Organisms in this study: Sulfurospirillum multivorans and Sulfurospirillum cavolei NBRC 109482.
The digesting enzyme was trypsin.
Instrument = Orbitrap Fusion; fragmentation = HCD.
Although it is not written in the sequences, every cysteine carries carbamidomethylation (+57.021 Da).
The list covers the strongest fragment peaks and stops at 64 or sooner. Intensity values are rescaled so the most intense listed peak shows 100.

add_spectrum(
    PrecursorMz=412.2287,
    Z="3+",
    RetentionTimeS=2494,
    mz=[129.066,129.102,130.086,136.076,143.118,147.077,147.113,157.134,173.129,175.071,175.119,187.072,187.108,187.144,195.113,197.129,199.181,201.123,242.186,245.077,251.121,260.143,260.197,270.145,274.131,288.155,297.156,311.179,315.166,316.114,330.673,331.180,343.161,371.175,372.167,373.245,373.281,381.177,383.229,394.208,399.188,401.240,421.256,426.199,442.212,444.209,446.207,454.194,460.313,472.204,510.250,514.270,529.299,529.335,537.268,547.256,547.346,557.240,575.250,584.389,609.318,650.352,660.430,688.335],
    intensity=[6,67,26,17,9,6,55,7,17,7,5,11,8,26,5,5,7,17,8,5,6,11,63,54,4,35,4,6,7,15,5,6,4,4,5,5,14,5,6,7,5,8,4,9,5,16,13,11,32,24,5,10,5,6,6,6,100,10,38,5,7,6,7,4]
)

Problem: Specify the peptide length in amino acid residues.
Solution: 11 amino acid residues.

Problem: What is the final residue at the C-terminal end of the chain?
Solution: K (lysine).

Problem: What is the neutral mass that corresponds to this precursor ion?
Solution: 1233.664 Da. Working: subtract the proton mass 1.00728 from the m/z, then multiply by 3.

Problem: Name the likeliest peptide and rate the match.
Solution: MKADEISSIIK
Estimated probability: 0.99
Other candidates: -

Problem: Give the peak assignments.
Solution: 129.102 (y1-H2O); 130.086 (y1-NH3); 147.077 (internal SS-CO); 147.113 (y1); 173.129 (internal IS-CO); 175.071 (internal SS); 187.072 (internal AD); 187.144 (y3++); 201.123 (internal IS); 242.186 (y2-H2O); 245.077 (internal DE); 260.143 (b2); 260.197 (y2); 270.145 (internal ISS-H2O); 288.155 (internal ISS); 315.166 (internal KAD); 316.114 (internal ADE); 331.180 (b3); 373.281 (y3); 401.240 (internal ISSI); 444.209 (internal KADE); 446.207 (b4); 460.313 (y4); 529.335 (y5-H2O); 547.256 (a5); 547.346 (y5); 557.240 (b5-H2O); 575.250 (b5); 660.430 (y6); 688.335 (b6)